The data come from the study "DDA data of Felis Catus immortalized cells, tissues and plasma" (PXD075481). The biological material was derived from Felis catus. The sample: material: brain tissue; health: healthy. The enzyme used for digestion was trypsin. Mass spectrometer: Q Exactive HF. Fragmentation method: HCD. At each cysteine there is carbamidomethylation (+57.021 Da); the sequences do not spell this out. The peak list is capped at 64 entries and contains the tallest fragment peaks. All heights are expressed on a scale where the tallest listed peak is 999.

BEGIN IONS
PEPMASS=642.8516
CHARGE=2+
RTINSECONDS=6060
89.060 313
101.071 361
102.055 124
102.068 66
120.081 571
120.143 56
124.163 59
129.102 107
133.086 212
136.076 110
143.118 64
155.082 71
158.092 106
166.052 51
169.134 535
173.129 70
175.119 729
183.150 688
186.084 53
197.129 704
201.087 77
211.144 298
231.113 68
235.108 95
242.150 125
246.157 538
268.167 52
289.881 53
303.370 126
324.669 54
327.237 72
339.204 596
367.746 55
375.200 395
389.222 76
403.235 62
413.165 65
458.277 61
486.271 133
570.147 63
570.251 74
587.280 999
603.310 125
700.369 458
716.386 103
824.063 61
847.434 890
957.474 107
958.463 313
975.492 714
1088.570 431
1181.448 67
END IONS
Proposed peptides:
1. VPLQFLPDEAR, probability 99%
PTMs: none
Molecular formula: C59H93N15O17
Calculated monoisotopic mass: 1283.6874 Da
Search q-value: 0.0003
Source protein: NADH dehydrogenase [ubiquinone] 1 subunit C2 (A0ABI8AGC1)
Taxon: Felis catus
Neutral mass: 1283.689 Da
Annotation: 175.119 is y1; 246.157 is y2; 375.200 is y3; 587.280 is y5; 700.369 is y6; 847.434 is y7; 975.492 is y8; 1088.570 is y9; 197.129 is b2; 158.092 is y1-NH3; 570.251 is y5-NH3; 957.474 is y8-H2O; 958.463 is y8-NH3; 169.134 is a2; 183.150 is int. PL-CO; 201.087 is int. EA; 211.144 is int. PL; 242.150 is int. LQ; 339.204 is int. PLQ; 389.222 is int. LQF; 413.165 is int. PDEA; 486.271 is int. PLQF; 101.071 is imm(Q); 102.055 is imm(E); 120.081 is imm(F)